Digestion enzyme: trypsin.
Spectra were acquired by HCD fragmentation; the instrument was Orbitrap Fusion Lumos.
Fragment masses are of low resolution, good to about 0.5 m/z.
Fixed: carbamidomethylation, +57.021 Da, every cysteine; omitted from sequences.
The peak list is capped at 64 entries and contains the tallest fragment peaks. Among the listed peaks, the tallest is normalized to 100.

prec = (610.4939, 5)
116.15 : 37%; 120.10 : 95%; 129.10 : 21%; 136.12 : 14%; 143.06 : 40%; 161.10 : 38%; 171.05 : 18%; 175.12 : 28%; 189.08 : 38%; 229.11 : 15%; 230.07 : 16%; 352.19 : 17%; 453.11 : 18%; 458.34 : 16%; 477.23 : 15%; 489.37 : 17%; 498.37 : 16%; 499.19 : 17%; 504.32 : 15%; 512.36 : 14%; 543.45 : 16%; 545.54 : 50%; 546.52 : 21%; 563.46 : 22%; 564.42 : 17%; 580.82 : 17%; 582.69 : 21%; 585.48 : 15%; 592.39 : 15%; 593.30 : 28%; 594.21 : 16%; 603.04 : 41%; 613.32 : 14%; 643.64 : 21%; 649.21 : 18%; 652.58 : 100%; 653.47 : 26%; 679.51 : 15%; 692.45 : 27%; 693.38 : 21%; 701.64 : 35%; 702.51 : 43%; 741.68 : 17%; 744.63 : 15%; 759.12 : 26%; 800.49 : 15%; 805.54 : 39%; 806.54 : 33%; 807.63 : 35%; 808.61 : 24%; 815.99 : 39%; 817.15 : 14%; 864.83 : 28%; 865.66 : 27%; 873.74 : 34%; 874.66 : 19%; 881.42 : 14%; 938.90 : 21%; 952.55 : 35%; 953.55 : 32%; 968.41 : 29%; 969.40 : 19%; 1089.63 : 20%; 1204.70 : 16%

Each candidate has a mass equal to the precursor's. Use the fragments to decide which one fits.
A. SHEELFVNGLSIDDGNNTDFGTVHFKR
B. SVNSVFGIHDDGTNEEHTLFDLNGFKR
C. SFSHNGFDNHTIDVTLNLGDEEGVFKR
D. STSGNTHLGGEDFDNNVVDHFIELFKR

Option D. Matched b and y ion counts: 7 for A, 4 for B, 8 for C and 17 for D.

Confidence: 0.99
Peak annotations:
imm F: 120.10
a2: 161.10
b2-H2O: 171.05
y1: 175.12
b2: 189.08
y8^2: 545.54
y4: 563.46
y9^2: 603.04
b13^2 or y10^2: 652.58
y5: 692.45
y12^2: 759.12
y6: 805.54
y13^2: 815.99
y14^2 or b17^2: 873.74
y7: 952.55
y8: 1089.63
y9: 1204.70